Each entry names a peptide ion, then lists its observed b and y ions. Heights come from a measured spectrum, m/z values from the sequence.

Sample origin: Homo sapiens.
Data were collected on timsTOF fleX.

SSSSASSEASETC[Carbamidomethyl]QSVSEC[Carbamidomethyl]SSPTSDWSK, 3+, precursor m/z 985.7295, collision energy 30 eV
1585.628|292 b16
1370.553|595 y12
1271.469|101 b13
1268.508|798 y23++
1224.992|719 y22++
1154.478|101 y10
1116.955|539 y20++
1081.436|517 y19++
1010.391|382 b11
994.448|865 y9
922.875|685 y16++
907.416|236 y8
881.348|393 b10
842.860|1000 y15++
820.384|652 y7
794.316|910 b9
723.279|719 b8
685.780|887 y12++
622.283|528 y5
594.237|853 b7
577.743|865 y10++

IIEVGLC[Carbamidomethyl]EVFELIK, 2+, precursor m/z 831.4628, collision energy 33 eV
1207.639|613 y10
1160.602|560 b10
1037.534|307 y8
649.392|480 y5
455.286|1000 b4

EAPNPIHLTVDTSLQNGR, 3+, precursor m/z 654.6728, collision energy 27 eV
1090.549|185 y10
989.501|326 y9
890.433|830 y8
881.466|667 y16++
872.462|496 b8
832.939|400 y15++
775.918|659 y14++
775.406|711 y7
727.392|785 y13++
688.346|319 b13++
674.358|993 y6
670.849|696 y12++
644.830|437 b12++
622.320|578 b6
602.320|437 y11++
587.326|808 y5
474.242|526 y4
445.720|1000 y8++
412.183|733 b4
388.206|607 y7++
346.183|296 y3
337.683|733 y6++
232.140|615 y2

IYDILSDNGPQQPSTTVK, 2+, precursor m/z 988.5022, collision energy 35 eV
1528.728|676 b14
1471.739|648 y14
1344.643|757 b12
1216.584|581 b11
991.473|622 b9
985.531|797 y9
934.452|905 b8
888.479|648 y8
760.420|500 y7
705.382|689 b6
632.361|743 y6
618.350|703 b5
505.266|1000 b4
392.182|703 b3
277.155|122 b2

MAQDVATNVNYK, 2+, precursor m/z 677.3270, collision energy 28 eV
1151.569|234 y10
1044.478|484 b10
1023.511|337 y9
930.435|250 b9
908.484|245 y8
809.415|1000 y7
738.378|576 y6
717.324|299 b7
637.330|413 y5
545.239|293 b5
523.287|364 y4
446.170|217 b4
424.219|745 y3
331.143|652 b3